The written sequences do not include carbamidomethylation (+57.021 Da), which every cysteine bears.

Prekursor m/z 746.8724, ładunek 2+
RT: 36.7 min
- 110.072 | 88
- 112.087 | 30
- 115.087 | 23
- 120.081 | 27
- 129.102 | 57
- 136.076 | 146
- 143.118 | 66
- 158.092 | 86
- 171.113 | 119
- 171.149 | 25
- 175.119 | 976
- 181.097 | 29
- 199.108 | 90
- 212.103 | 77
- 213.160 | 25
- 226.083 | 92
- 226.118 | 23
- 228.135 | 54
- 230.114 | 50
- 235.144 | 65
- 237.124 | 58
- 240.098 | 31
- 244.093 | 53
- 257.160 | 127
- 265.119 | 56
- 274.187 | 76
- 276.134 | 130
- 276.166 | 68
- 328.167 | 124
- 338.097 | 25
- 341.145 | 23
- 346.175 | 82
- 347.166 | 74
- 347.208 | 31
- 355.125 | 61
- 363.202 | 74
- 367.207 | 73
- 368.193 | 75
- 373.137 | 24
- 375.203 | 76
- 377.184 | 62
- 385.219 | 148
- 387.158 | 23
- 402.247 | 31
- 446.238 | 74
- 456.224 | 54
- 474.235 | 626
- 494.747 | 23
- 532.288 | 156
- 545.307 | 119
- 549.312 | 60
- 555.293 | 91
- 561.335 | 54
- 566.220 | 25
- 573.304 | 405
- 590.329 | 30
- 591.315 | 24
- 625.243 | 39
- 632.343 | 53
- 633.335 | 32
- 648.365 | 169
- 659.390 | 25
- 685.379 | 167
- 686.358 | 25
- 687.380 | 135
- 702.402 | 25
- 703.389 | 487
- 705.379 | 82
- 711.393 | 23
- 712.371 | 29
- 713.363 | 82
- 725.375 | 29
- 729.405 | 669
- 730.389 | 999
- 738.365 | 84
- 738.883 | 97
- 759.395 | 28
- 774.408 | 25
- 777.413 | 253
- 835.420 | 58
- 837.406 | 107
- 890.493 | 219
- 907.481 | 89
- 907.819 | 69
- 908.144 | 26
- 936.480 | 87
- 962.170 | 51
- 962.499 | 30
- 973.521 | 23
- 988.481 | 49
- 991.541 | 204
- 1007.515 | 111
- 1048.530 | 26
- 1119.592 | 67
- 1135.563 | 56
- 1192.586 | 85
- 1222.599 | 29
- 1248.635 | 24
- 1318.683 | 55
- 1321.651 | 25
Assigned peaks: {"imm(R-NH3)": 112.09, "y1-NH3": 158.09, "y1": 175.12, "b2-H2O": 226.08, "b2": 244.09, "y2": 276.17, "y3": 347.21, "b3-H2O": 355.13, "b3": 373.14, "y5": 561.34, "y6": 648.37, "y7-H2O": 759.40, "y7": 777.41, "y8": 890.49, "y9-H2O": 973.52, "y9": 991.54, "y10": 1119.59, "y11": 1248.64}
Shortlist:
#1 ENEQTLESTLATR via the M+1 peak [90%]
Matched intensity: 23%
Likely interfering peptide: GTAAGQAVVLYDGDR [z=2] - b3 230.11, y3 347.17, y7 837.41, y8 936.48, y9 1007.52

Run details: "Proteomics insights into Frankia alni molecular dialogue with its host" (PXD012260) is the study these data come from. The sample comes from Frankia alni ACN14a. Protease: trypsin. Instrument for these spectra: Q Exactive.